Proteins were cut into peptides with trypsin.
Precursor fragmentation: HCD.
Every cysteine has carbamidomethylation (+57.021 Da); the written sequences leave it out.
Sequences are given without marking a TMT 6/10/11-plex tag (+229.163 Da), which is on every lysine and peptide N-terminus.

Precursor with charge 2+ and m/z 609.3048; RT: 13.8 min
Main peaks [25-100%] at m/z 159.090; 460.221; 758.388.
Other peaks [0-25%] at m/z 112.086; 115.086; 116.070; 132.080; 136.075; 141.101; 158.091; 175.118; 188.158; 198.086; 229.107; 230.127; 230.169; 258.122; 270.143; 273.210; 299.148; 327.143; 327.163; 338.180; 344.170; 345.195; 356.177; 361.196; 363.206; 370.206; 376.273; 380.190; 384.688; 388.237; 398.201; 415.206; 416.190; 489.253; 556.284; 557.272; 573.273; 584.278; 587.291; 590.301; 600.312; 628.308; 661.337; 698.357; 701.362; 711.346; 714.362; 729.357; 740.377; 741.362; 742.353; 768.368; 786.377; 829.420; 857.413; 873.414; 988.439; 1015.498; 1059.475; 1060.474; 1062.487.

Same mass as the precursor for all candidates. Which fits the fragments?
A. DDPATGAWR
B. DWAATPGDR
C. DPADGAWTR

Candidate A. b and y ion matches: 14 for A, 4 for B and 5 for C.

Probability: 99%
Peak labels:
m/z 112.086: Imm-R-NH3
m/z 158.091: y1-NH3
m/z 159.090: Imm-W
m/z 175.118: y1
m/z 230.127: AW-CO internal
m/z 230.169: cleaved tag
m/z 258.122: AW internal
m/z 270.143: PAT internal
m/z 327.163: PATG internal
m/z 344.170: y2-NH3
m/z 345.195: b1
m/z 361.196: y2
m/z 398.201: PATGA internal
m/z 415.206: y3-NH3
m/z 416.190: TGAW internal
m/z 460.221: b2
m/z 489.253: y4
m/z 557.272: b3
m/z 573.273: y5-NH3
m/z 584.278: PATGAW internal
m/z 590.301: y5
m/z 600.312: a4
m/z 628.308: b4
m/z 661.337: y6
m/z 701.362: a5
m/z 711.346: b5-H2O
m/z 729.357: b5
m/z 740.377: y7-H2O
m/z 741.362: y7-NH3
m/z 758.388: y7
m/z 768.368: b6-H2O
m/z 786.377: b6
m/z 829.420: a7
m/z 857.413: b7
m/z 873.414: y8